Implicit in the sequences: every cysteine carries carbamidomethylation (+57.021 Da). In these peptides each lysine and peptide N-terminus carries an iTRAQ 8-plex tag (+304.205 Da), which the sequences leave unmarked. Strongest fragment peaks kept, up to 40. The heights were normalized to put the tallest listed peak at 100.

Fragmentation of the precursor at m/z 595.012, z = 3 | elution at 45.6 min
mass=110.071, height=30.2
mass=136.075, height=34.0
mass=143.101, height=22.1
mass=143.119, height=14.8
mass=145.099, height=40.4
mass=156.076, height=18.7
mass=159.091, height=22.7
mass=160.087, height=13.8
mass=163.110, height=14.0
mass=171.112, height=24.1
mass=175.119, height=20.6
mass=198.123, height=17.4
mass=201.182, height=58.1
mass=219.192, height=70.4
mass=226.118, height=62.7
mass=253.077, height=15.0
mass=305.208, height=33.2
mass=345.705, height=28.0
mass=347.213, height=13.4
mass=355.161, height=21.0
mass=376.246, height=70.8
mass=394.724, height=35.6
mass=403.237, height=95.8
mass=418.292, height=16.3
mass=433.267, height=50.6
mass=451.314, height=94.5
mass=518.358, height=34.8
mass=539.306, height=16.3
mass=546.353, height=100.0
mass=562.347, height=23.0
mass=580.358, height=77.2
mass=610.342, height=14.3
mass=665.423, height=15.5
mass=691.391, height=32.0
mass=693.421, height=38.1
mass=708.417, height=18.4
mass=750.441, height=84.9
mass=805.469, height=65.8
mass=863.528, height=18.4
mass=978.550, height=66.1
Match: AGLFGLDPQEK
Confidence: high, 99%
Runners-up: n/a
Modifications: only the fixed ones | Intensity explained: 70% | Bond coverage: 10 of 10 | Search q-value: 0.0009 | Protein match: COP9 signalosome complex subunit 5 (C7M84_021835, A0A2P1E4S0) | Protein positions: 293-303 | Protein's organism: Penaeus vannamei | Precursor neutral mass: 1782.014 Da | Residues the ladder does not order: none
Fragment matches:
mass=110.071, height=30.2 "?"
mass=136.075, height=34.0 "?"
mass=143.101, height=22.1 "?"
mass=143.119, height=14.8 "?"
mass=145.099, height=40.4 "?"
mass=156.076, height=18.7 "?"
mass=159.091, height=22.7 "?"
mass=160.087, height=13.8 "?"
mass=163.110, height=14.0 "?"
mass=171.112, height=24.1 "internal-GL"
mass=175.119, height=20.6 "?"
mass=198.123, height=17.4 "internal-PQ-CO"
mass=201.182, height=58.1 "?"
mass=219.192, height=70.4 "?"
mass=226.118, height=62.7 "internal-PQ"
mass=253.077, height=15.0 "?"
mass=305.208, height=33.2 "?"
mass=345.705, height=28.0 "y3-H2O++"
mass=347.213, height=13.4 "?"
mass=355.161, height=21.0 "internal-PQE"
mass=376.246, height=70.8 "b1"
mass=394.724, height=35.6 "y4-NH3++"
mass=403.237, height=95.8 "y4++"
mass=418.292, height=16.3 "?"
mass=433.267, height=50.6 "b2"
mass=451.314, height=94.5 "y1"
mass=518.358, height=34.8 "a3"
mass=539.306, height=16.3 "?"
mass=546.353, height=100.0 "b3"
mass=562.347, height=23.0 "y2-H2O"
mass=580.358, height=77.2 "y2"
mass=610.342, height=14.3 "?"
mass=665.423, height=15.5 "a4"
mass=691.391, height=32.0 "y3-NH3"
mass=693.421, height=38.1 "b4"
mass=708.417, height=18.4 "y3"
mass=750.441, height=84.9 "b5"
mass=805.469, height=65.8 "y4"
mass=863.528, height=18.4 "b6"
mass=978.550, height=66.1 "b7"

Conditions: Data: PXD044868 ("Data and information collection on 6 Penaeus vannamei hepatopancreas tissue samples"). Origin (species): Penaeus vannamei. Experimental condition: material: hepatopancreas; treatment: white spot syndrome virus infection; time: 12 h post infection. The enzyme used for digestion was trypsin. The instrument in this experiment was Q Exactive HF.